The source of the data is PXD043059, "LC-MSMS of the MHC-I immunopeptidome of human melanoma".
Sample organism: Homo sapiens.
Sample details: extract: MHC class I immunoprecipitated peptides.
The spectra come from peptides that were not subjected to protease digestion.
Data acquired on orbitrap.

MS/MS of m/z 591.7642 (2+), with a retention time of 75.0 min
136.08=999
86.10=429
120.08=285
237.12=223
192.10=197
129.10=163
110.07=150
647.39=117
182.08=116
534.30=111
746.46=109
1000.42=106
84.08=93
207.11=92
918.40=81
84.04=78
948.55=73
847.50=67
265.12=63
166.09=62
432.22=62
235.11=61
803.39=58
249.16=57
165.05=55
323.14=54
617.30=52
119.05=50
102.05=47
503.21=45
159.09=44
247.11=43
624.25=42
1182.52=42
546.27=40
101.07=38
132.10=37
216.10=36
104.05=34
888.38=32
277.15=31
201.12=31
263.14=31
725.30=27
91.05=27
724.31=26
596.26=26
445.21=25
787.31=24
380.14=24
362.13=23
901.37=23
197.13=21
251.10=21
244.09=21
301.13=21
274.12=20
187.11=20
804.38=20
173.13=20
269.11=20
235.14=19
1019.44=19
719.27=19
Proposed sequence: YTDWANHYL (secure, 99%)
Elemental formula: C56H71N13O16 | Share of listed intensity explained: 50% | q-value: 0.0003
Explained peaks:
- 132.10: y1
- 432.22: y3
- 546.27: y4
- 617.30: y5
- 803.39: y6
- 918.40: y7
- 1019.44: y8
- 265.12: b2
- 380.14: b3
- 888.38: b7
- 277.15: y2-H2O
- 901.37: y7-NH3
- 247.11: b2-H2O
- 362.13: b3-H2O
- 237.12: a2
- 1182.52: p
- 301.13: int(HY)
- 323.14: int(ANH)
- 86.10: immonium L/I
- 110.07: immonium H
- 136.08: immonium Y
- 159.09: immonium W